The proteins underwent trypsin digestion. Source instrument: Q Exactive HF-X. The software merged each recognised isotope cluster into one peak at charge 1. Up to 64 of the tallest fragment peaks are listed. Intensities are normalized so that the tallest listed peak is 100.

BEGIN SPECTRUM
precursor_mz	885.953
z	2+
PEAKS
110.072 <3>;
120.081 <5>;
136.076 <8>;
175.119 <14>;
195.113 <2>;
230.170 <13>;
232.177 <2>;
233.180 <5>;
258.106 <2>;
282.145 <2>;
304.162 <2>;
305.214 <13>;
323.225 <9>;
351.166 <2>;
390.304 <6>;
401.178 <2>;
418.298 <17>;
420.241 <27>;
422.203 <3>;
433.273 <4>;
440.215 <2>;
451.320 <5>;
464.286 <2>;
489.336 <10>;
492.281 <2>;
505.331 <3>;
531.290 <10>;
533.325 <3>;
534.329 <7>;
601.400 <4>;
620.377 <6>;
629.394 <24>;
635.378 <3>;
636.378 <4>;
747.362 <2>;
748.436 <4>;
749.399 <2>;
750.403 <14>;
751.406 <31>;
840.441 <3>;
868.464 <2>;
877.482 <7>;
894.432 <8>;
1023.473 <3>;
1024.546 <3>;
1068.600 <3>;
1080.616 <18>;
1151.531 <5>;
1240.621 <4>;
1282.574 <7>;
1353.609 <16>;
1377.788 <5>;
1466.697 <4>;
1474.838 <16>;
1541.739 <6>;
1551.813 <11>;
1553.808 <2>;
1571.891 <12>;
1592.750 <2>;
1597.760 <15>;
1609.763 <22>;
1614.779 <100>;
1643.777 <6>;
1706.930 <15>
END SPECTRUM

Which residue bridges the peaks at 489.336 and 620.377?
The gap equals 131.041 and corresponds to methionine (M), which has a residue mass of 131.040.

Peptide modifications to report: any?
Yes. Present: a TMTpro tag on the N-terminus.

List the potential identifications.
{"[TMTpro]-LAMQEFSELNER": "99%"}

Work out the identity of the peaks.
175.119 = y1, 304.162 = y2, 531.290 = y4, 747.362 = y6, 894.432 = y7, 1023.473 = y8, 1151.531 = y9, 1282.574 = y10, 1353.609 = y11, 418.298 = b1, 489.336 = b2, 620.377 = b3, 748.436 = b4, 877.482 = b5, 1024.546 = b6, 1240.621 = b8, 401.178 = y3-17, 390.304 = a1, 120.081 = Imm-F, 305.214 = tag ion

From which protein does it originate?
Serine/threonine-protein kinase MRCK beta (CDC42BPB, A0A9F3QT59), residues 573 to 584.

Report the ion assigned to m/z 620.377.
The peak at m/z 620.377 is assigned to b3, which represents the first 3 residues (LAM), charge 1+.

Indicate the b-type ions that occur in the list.
b1, b2, b3, b4, b5, b6 and b8.

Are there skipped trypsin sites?
Count: 0.